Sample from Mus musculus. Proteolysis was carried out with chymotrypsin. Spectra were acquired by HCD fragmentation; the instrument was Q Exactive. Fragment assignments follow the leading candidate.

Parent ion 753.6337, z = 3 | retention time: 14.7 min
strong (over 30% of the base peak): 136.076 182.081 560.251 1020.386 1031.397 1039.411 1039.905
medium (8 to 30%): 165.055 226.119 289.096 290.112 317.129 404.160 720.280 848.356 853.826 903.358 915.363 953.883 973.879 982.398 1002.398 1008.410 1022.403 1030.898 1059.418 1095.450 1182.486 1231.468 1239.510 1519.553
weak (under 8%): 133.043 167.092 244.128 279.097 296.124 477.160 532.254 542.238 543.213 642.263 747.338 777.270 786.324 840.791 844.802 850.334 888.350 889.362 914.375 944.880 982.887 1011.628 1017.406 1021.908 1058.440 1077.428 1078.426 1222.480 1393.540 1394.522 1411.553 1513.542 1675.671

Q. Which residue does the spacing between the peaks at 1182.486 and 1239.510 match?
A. Peak-to-peak difference 57.024; matches glycine (G), residue mass 57.021.

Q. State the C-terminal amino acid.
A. Tyrosine (Y)

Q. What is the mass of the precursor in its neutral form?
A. Neutral mass = 3 × (m/z − 1.00728) = 2257.879 Da.

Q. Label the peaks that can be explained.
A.
182.081: y1
296.124: y2
747.338: y6
1008.410: y8
1095.450: y9
1182.486: y10
1239.510: y11
1411.553: y13
850.334: y15(2+)
244.128: b2
404.160: b3
560.251: b5
720.280: b6
848.356: b7
1020.386: b9
1077.428: b10
853.826: b15(2+)
903.358: b16(2+)
953.883: b17(2+)
982.398: b18(2+)
1039.411: b19(2+)
279.097: y2-NH3
1078.426: y9-NH3
1222.480: y11-NH3
1393.540: y13-H2O
1394.522: y13-NH3
226.119: b2-H2O
542.238: b5-H2O
543.213: b5-NH3
888.350: b8-NH3
1059.418: b10-H2O
844.802: b15-H2O(2+)
944.880: b17-H2O(2+)
973.879: b18-NH3(2+)
1030.898: b19-NH3(2+)
532.254: a5
289.096: int(C(cam)Q)
317.129: int(C(cam)GV)
477.160: int(C(cam)GVC(cam))
133.043: immonium C(cam)
136.076: immonium Y
1031.397: b19-NH3(2+) 13C

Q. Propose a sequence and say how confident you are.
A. DKC(cam)GVC(cam)QGDGSSC(cam)TH(cam)VTGNY (90%)

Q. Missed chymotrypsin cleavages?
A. Zero.

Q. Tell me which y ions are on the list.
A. y1, y2, y6, y8, y9, y10, y11, y13 and y15.